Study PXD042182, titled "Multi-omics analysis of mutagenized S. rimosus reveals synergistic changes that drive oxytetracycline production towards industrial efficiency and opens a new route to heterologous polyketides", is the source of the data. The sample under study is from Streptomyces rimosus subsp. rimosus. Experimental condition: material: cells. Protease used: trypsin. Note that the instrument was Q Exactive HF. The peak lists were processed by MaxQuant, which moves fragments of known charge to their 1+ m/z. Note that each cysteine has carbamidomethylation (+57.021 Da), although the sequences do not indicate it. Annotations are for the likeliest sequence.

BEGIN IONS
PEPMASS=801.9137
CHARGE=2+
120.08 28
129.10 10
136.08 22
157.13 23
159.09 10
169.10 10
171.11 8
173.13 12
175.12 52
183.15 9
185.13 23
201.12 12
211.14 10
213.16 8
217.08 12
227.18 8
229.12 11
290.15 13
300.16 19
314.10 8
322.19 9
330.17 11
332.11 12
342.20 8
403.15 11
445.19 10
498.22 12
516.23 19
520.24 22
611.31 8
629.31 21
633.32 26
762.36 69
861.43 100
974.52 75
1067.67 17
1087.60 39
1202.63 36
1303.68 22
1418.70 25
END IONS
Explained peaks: y1 +R at 175.12 | y2 +D at 290.15 | y4 +TE at 520.24 | y5 +I at 633.32 | y6 +E at 762.36 | y7 +V at 861.43 | y8 +L at 974.52 | y9 +L at 1087.60 | y10 +D at 1202.63 | y11 +T at 1303.68 | y12 +D at 1418.70 | b2 +LA at 185.13 | b3 +D at 300.16 | b5 +TD at 516.23 | b6 +L at 629.31 | b5-18 at 498.22 | b6-18 at 611.31 | a2 at 157.13 | int(DL-28) at 201.12 | int(LV) at 213.16 | int(DT) at 217.08 | int(LL) at 227.18 | int(DL) at 229.12 | int(DTD-18) at 314.10 | int(TDL) at 330.17 | int(DTD) at 332.11 | int(DLL) at 342.20 | int(ADTD) at 403.15 | int(DTDL) at 445.19
Proposed sequence: LADTDLLVEITEDR (confidence 99%)
Modifications: none; Calculated mass: 1601.8148 Da; Error: -1.2 ppm; Explained intensity: 83%; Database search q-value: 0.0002